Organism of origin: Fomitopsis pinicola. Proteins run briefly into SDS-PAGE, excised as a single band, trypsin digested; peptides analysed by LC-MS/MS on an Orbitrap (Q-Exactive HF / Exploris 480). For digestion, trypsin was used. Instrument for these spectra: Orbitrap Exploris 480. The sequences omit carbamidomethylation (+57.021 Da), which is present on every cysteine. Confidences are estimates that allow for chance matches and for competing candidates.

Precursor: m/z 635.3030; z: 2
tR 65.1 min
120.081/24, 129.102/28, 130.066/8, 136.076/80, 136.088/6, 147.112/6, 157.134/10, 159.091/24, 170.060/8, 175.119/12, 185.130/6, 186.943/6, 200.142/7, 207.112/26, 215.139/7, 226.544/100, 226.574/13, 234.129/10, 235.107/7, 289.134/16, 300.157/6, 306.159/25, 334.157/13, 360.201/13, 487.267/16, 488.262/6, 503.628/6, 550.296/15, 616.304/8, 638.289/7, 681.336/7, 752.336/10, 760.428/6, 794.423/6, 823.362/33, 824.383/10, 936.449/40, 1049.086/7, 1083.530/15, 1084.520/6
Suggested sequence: WFLANYDNAR (99%)
Modified residues: none
Precursor mass error: -1.9 ppm
Matched intensity: 47%
Bonds covered: 7 of 9
Neutral mass: 1268.591 Da
Residues whose order the peaks leave open: Y6-D7, N8-A9
Ion assignments: 136.076 = immonium Y | 936.449 = y8 | 823.362 = y7 | 306.159 = a2 | 159.091 = immonium W | 120.081 = immonium F | 1083.530 = y9 | 334.157 = b2 | 360.201 = y3 | 175.119 = y1 | 752.336 = y6 | 157.134 = LA-CO internal | 638.289 = y5 | 185.130 = LA internal